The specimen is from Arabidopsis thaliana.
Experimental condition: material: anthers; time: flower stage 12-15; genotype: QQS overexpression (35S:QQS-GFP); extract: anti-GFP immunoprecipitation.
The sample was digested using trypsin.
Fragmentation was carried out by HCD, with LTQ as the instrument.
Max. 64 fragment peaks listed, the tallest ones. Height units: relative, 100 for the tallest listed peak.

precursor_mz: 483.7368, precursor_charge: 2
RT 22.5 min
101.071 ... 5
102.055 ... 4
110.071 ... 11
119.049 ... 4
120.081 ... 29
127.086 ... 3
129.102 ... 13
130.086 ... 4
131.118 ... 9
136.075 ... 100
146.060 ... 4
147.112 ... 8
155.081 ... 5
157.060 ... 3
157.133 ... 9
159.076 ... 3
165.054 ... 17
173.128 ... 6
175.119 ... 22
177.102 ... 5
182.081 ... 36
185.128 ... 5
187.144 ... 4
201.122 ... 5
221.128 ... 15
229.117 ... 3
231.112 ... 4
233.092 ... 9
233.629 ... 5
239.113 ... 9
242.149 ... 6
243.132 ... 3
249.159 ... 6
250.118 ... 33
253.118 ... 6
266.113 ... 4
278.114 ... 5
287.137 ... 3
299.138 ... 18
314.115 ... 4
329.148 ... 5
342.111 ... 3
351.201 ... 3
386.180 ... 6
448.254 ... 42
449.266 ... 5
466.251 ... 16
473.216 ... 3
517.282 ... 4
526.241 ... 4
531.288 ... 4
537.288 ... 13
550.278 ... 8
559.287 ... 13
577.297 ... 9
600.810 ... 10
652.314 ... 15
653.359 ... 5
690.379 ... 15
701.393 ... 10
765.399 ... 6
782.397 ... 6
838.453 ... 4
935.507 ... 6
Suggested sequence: not identified
Observed mass: 965.459 Da